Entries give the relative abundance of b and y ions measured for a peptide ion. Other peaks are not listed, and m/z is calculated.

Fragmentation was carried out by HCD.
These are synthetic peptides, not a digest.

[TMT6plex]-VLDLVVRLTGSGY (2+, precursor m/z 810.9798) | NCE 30
182.08 50 y1+
239.10 70 y2+
329.24 629 b1+
442.32 200 b2+
512.84 190 b7++
557.35 999 b3+
569.38 60 b8++
619.91 90 b9++
648.42 110 b10++
670.43 200 b4+
691.93 150 b11++
720.44 260 b12++
753.39 120 y7+
769.50 330 b5+
852.46 140 y8+
868.57 140 b6+
951.53 90 y9+
1064.61 609 y10+
1179.64 190 y11+
1292.72 320 y12+

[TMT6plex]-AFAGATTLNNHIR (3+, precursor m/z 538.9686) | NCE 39
175.12 290 y1+
213.13 50 y3++
270.16 30 y4++
288.20 190 y2+
301.21 190 b1+
327.18 60 y5++
383.72 70 y6++
425.26 180 y3+
434.24 40 y7++
448.28 330 b2+
484.77 20 y8++
519.31 330 b3+
539.30 280 y4+
576.33 999 b4+
647.37 579 b5+
653.35 629 y5+
748.42 170 b6+
766.43 300 y6+
849.47 100 b7+
867.48 190 y7+
968.53 50 y8+
1096.59 10 y10+

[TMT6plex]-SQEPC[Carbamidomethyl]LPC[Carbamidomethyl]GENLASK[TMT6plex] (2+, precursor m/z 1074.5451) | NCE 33
317.20 150 b1+
376.28 230 y1+
445.26 240 b2+
463.31 320 y2+
534.34 250 y3+
574.30 999 b3+
602.81 50 y9++
647.43 90 y4+
659.36 20 y10++
671.36 40 b4+
761.47 150 y5+
787.90 60 y12++
831.39 270 b5+
890.51 30 y6+
944.47 440 b6+
947.54 100 y7+
1107.57 40 y8+
1201.55 30 b8+
1204.62 539 y9+
1258.58 10 b9+
1317.70 50 y10+
1387.62 30 b10+
1477.73 10 y11+
1501.66 20 b11+
1574.79 200 y12+
1614.75 20 b12+
1685.78 30 b13+
1703.83 10 y13+

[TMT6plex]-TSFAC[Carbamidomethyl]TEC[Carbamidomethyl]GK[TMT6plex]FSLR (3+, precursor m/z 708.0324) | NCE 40
175.12 999 y1+
288.20 140 y2+
331.22 579 b1+
375.24 140 y3+
418.25 410 b2+
440.28 30 y5++
468.80 80 y6++
522.30 180 y4+
548.81 280 y7++
565.32 799 b3+
613.33 60 y8++
636.36 749 b4+
663.86 110 y9++
743.87 150 y10++
779.39 180 y11++
796.39 320 b5+
800.90 140 b10++
852.92 120 y12++
874.43 70 b11++
896.44 300 y13++
897.43 200 b6+
917.95 40 b12++
936.58 130 y6+
974.49 210 b13++
1026.48 190 b7+
1096.61 260 y7+
1186.51 70 b8+
1225.66 150 y8+
1243.53 70 b9+
1326.70 190 y9+
1486.73 170 y10+
1557.77 110 y11+

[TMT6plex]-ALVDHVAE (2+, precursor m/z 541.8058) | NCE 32
148.06 20 y1+
219.10 30 y2+
301.21 10 b1+
318.17 10 y3+
383.23 999 b5++
414.29 20 b2+
432.76 220 b6++
455.22 10 y4+
468.28 120 b7++
513.36 30 b3+
628.39 460 b4+
765.45 120 b5+

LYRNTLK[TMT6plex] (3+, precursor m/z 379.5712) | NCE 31
324.68 20 b5++
376.28 999 y1+
430.78 220 y5++
433.26 30 b3+
489.36 160 y2+
512.31 849 y6++
547.30 80 b4+
590.41 30 y3+
648.35 180 b5+
704.45 50 y4+

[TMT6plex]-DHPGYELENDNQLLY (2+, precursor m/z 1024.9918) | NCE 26
295.17 30 y2+
345.20 40 b1+
482.26 220 b2+
521.26 10 b7++
585.79 30 b8++
636.33 10 b4+
642.81 30 b9++
700.32 120 b10++
757.34 180 b11++
799.39 50 b5+
821.37 999 b12++
877.91 719 b13++
928.44 50 b6+
934.45 270 b14++
1041.52 40 b7+
1170.56 40 b8+
1284.61 10 b9+
1399.63 20 b10+

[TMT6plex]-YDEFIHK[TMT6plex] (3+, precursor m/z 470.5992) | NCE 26
257.17 999 y2++
313.71 140 y3++
376.28 490 y1+
387.25 90 y4++
393.23 10 b1+
451.77 150 y5++
508.26 210 b2+
513.33 799 y2+
517.76 100 b6++
626.42 60 y3+
637.30 430 b3+
784.37 789 b4+
897.46 440 b5+

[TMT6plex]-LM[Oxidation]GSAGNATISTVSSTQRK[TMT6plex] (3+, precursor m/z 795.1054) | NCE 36
343.25 777 b1+
376.28 444 y1+
468.28 111 y6++
490.29 222 b2+
517.81 111 y7++
568.34 111 y8++
611.85 222 y9++
634.34 222 b4+
668.39 333 y10++
705.38 222 b5+
718.92 222 y11++
754.44 222 y12++
762.40 222 b6+
811.46 111 y13++
839.97 333 y14++
848.52 222 y5+
875.49 444 y15++
876.44 333 b7+
919.00 222 y16++
935.55 777 y6+
947.51 888 y17++
1004.52 222 b18++
1021.03 222 y18++
1034.62 333 y7+
1048.53 444 b9+
1135.66 333 y8+
1161.61 111 b10+
1222.70 999 y9+
1335.78 333 y10+
1436.83 222 y11+